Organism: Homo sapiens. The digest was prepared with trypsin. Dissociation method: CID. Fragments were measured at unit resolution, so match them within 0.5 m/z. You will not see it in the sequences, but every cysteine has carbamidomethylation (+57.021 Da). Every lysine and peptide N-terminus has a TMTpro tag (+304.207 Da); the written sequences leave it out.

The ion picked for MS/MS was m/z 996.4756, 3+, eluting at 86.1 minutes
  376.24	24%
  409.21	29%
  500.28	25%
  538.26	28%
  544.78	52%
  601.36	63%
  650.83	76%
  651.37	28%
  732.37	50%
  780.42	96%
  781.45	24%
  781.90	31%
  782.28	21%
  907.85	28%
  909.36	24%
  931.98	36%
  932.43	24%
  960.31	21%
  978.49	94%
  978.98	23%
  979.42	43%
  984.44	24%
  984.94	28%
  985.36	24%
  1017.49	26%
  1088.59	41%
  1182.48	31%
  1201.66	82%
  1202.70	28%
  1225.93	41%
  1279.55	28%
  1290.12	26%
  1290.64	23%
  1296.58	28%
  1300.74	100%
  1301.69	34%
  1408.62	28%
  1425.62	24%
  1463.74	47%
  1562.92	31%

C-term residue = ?
Arginine, symbol R.

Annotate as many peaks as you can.
| m/z | ion |
|---|---|
| 376.24 | b1 |
| 409.21 | y3 |
| 538.26 | y4 |
| 544.78 | b8(2+) |
| 601.36 | b9(2+) |
| 732.37 | b11(2+) |
| 780.42 | y6 |
| 781.45 | y6 13C |
| 781.90 | b12(2+) |
| 909.36 | y7 |
| 931.98 | b15(2+) |
| 978.49 | y8-18 |
| 1017.49 | b7 |
| 1088.59 | b8 |
| 1182.48 | y10 |
| 1201.66 | b9 |
| 1202.70 | b9 13C |
| 1225.93 | b20(2+) |
| 1279.55 | y11-17 |
| 1290.12 | b21(2+) |
| 1296.58 | y11 |
| 1300.74 | b10 |
| 1301.69 | b10 13C |
| 1408.62 | y12-17 |
| 1425.62 | y12 |
| 1463.74 | b11 |
| 1562.92 | b12 |

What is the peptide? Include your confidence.
* APEENTAAIVYVENGESENQESFR (prob. 99%)

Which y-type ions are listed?
y3, y4, y6, y7, y10, y11 and y12.

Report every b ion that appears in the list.
b1, b7, b8, b9, b10, b11, b12, b15, b20 and b21.

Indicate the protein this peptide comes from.
Centrosomal protein of 192 kDa (CEP192, Q8TEP8), residues 836 to 859.

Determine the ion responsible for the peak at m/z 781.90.
Identity of m/z 781.90: b12(2+) - the first 12 residues (APEENTAAIVYV), charge 2+.